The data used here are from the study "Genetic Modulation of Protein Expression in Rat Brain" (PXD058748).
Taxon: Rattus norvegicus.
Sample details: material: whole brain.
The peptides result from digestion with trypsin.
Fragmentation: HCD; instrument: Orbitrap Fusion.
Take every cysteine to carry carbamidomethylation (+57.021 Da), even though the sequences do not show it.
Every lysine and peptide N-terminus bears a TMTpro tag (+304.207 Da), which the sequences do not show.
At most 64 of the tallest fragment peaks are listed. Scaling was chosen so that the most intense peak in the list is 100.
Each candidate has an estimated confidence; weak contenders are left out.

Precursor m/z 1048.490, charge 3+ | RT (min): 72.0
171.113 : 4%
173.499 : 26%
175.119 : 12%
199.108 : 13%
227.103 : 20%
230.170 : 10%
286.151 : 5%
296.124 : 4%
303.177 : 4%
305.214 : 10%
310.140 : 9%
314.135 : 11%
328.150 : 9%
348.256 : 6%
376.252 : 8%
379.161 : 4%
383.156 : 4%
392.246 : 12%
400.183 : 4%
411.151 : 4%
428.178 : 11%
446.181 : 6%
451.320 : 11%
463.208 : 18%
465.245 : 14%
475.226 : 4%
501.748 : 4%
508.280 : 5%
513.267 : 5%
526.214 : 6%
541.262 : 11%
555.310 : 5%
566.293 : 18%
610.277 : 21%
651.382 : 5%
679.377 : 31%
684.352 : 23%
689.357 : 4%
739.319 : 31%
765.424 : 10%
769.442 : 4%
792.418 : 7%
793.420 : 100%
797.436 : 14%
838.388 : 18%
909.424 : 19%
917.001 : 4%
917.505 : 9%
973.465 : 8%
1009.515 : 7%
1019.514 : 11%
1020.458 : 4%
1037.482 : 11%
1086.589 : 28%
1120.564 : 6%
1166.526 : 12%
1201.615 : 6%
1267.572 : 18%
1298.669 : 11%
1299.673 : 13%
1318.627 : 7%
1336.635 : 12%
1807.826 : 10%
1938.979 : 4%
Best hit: CTLNPETSEPTDNLTEQAVEFCQR
Match probability: 99%
Elemental formula: C124[13C]7H208N34[15N]2O49S2
Calculated mass: 3142.4508 Da
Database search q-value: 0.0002
Source protein: Long-chain-fatty-acid--CoA ligase ACSBG1 (Acsbg1, Q924N5)
Assignments: {"b4": 793.420, "y5": 739.319, "b3": 679.377, "y4": 610.277, "int. PE": 227.103, "y7": 909.424, "y10": 1267.572, "y3": 463.208, "b2": 566.293, "y6": 838.388, "b1": 465.245, "int. PT": 199.108, "b9": 1336.635, "y1": 175.119, "y9": 1166.526, "int. PTDNL": 541.262, "int. PTDN": 428.178, "y8": 1037.482, "b6": 1019.514, "int. SEP": 314.135, "a4": 765.424, "y15": 1807.826, "whole tag": 305.214, "int. PET-H2O": 310.140, "int. PET": 328.150, "b9-H2O": 1318.627, "y3-NH3": 446.181, "b7": 1120.564, "y2-NH3": 286.151, "a3": 651.382, "y2": 303.177, "int. SEP-H2O": 296.124, "int. AV": 171.113, "y8-NH3": 1020.458}